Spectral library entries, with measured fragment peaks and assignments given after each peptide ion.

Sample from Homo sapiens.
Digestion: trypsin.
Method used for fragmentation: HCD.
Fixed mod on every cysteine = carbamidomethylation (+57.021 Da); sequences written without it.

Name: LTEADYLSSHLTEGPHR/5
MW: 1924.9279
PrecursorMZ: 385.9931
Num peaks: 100
110.072 9 imm. H
115.050 3
119.049 8
120.081 10
129.103 6
130.086 10
134.993 2
136.076 100 imm. Y
140.070 2
142.123 7
147.113 19
149.045 2
152.107 2
155.081 6
157.061 7
167.044 2
170.045 2
171.149 4
174.088 1
175.119 14 y1
183.077 3
185.056 9
185.092 3
187.144 11 a2
197.129 14 b2-H2O
201.088 1
202.083 26
203.103 10
213.087 7
215.140 15 b2
221.086 6
225.043 7
231.098 11
232.286 2
233.165 3
233.629 4 y4++
237.990 4
239.095 6
241.082 2
249.160 4
251.103 8
251.150 2
260.197 15
268.166 3
272.970 4
276.110 7
278.222 1
281.980 11
294.120 4
295.103 14
295.935 2
298.104 8 int EAD-H2O
299.063 4
300.916 10
302.135 8 int TEA
304.103 6
311.139 10
312.128 2
312.178 4 y2
316.114 7 int EAD
320.125 2
322.114 13
326.171 10 b3-H2O
339.921 2
344.183 2 b3
368.875 3
377.693 2
379.522 2
387.915 2
397.210 11 b4-H2O
407.208 3
407.266 9
409.231 8 y3
415.219 10 b4
417.163 4 int TEAD
435.201 8
450.253 2
460.901 3
466.254 29 y4
467.193 12
473.745 2 y8++
478.271 3
495.189 8
506.846 2
512.235 7 b5-H2O
530.246 17 b5
556.764 3
560.781 3 y10++
565.772 15
570.250 3
570.330 54
595.299 9 y5
608.322 3 y11-H2O++
667.350 13
684.377 7
696.342 24 y6
738.342 3
809.427 15 y7
1133.120 2
1892.068 2
Assignment confidence: 0.99